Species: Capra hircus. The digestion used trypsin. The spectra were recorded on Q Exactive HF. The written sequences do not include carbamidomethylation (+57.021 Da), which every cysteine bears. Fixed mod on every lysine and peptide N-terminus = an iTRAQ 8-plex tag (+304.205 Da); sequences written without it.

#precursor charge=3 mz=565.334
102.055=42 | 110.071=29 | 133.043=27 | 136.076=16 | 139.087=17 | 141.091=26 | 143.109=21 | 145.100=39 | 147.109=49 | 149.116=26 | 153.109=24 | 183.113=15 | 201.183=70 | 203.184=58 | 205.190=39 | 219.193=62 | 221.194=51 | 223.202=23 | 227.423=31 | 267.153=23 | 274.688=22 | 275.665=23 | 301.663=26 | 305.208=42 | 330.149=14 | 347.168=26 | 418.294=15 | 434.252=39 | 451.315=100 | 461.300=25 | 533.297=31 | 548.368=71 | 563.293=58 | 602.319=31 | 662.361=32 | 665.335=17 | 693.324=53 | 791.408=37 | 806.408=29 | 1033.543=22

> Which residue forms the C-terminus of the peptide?
K, that is, lysine.

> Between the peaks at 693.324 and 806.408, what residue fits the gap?
The spacing comes out at 113.084. That corresponds to leucine or isoleucine (L/I), residue mass 113.084.

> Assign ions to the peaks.
* 133.043 = immonium C(cam)
* 274.688 = y2++
* 451.315 = y1
* 533.297 = b3
* 548.368 = y2
* 665.335 = a4
* 693.324 = b4
* 806.408 = b5
* 1033.543 = b7

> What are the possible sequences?
GGNCLLNIPK
Estimated confidence: 99%